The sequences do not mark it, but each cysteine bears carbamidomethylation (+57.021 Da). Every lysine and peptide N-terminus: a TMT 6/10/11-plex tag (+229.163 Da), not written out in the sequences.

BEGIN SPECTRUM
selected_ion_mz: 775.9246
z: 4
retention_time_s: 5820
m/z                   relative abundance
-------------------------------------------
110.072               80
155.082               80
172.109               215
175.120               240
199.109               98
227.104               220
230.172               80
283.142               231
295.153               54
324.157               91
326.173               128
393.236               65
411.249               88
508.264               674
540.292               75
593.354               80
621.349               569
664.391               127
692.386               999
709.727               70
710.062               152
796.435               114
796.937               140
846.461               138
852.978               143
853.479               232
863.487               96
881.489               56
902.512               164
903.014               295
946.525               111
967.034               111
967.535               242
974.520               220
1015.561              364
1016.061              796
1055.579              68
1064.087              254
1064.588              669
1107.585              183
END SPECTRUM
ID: YDLAPGQPPEVLNITRPEVIEEVHR
Probability: 0.99
Runners-up: none close
Modified residues: only the fixed ones
Molecular formula: C136[13C]4H223N36[15N]O42
Share of listed intensity explained: 89%
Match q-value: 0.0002
Protein match: Homocysteine S-methyltransferase (Dhaf_0839, B8FX16)
Taxon: Desulfitobacterium hafniense
Order not shown by the fragments: P5-G6, N13-R16, P17-E18, V19-E21, V23-H24
Assigned peaks: 110.072 (imm. H), 155.082 (int PG), 175.120 (y1), 199.109 (int PE-CO), 227.104 (int PE), 230.172 (whole tag), 283.142 (int PGQ), 295.153 (y2-NH3), 324.157 (int PPE), 326.173 (int PEV), 393.236 (b1), 411.249 (y3), 508.264 (b2), 540.292 (y4), 593.354 (a3), 621.349 (b3), 664.391 (a4), 692.386 (b4), 709.727 (y18+++), 710.062 (y18+++ isotope), 796.435 (y13++), 796.937 (y13++ isotope), 846.461 (b6), 852.978 (y14++), 853.479 (y14++ isotope), 881.489 (y7), 902.512 (y15++), 903.014 (y15++ isotope), 946.525 (a7), 967.034 (y16++), 967.535 (y16++ isotope), 974.520 (b7), 1015.561 (y17++), 1016.061 (y17++ isotope), 1055.579 (y18-NH3++), 1064.087 (y18++), 1107.585 (y9)

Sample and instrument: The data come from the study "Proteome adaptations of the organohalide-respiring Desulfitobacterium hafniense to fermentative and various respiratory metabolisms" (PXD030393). Source species: Desulfitobacterium hafniense DCB-2. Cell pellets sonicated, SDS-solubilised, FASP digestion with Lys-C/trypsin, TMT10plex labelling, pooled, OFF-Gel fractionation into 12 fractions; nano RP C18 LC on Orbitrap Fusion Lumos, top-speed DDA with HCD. Recorded for this sample: strain: DCB-2; material: cells; extract: OFF-Gel peptide fraction; fraction: 02. Proteins were digested with trypsin. Acquisition: HCD on Orbitrap Fusion Lumos.